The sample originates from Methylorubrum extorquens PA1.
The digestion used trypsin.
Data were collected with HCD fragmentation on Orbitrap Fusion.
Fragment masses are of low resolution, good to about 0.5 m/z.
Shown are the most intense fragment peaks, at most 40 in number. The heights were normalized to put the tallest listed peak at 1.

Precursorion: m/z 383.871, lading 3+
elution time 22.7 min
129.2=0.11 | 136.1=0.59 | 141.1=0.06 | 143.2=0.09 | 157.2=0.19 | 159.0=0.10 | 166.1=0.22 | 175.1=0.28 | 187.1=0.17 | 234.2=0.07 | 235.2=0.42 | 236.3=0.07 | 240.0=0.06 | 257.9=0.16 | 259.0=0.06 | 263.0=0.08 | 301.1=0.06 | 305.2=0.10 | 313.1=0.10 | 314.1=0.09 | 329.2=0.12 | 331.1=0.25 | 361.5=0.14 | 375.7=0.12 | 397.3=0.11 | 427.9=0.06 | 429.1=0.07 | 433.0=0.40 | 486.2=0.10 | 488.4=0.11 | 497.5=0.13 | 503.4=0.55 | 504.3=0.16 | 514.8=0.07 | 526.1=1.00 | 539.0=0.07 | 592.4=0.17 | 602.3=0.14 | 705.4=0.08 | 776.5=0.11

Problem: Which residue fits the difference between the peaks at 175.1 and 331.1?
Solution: The distance between the peaks is 156.0, which fits the residue mass of arginine (R), 156.1.

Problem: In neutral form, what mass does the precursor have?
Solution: 1148.591 Da, calculated as (m/z − 1.00728) × 3.

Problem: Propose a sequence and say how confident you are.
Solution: VGEAAIYDRR
P(correct): 99%
Other candidates: nothing close

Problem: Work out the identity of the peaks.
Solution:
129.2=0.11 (?) | 136.1=0.59 (imm. Y) | 141.1=0.06 (?) | 143.2=0.09 (?) | 157.2=0.19 (b2 or y1-H2O) | 159.0=0.10 (?) | 166.1=0.22 (y2²⁺) | 175.1=0.28 (y1) | 187.1=0.17 (?) | 234.2=0.07 (?) | 235.2=0.42 (?) | 236.3=0.07 (?) | 240.0=0.06 (?) | 257.9=0.16 (?) | 259.0=0.06 (?) | 263.0=0.08 (?) | 301.1=0.06 (?) | 305.2=0.10 (y4²⁺) | 313.1=0.10 (y2-H2O) | 314.1=0.09 (?) | 329.2=0.12 (a4) | 331.1=0.25 (y2) | 361.5=0.14 (y5²⁺) | 375.7=0.12 (?) | 397.3=0.11 (y6²⁺) | 427.9=0.06 (?) | 429.1=0.07 (y3-NH3) | 433.0=0.40 (y7²⁺) | 486.2=0.10 (?) | 488.4=0.11 (b9²⁺ or y8-H2O²⁺) | 497.5=0.13 (y8²⁺) | 503.4=0.55 (?) | 504.3=0.16 (?) | 514.8=0.07 (?) | 526.1=1.00 (y9²⁺) | 539.0=0.07 (?) | 592.4=0.17 (?) | 602.3=0.14 (?) | 705.4=0.08 (y5-NH3) | 776.5=0.11 (?)

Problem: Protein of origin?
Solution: S9 family peptidase (BK022_18200, A0A1S1P2Z5), residues 316 to 325.

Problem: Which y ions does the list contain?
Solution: y1, y2, y4, y5, y6, y7, y8 and y9.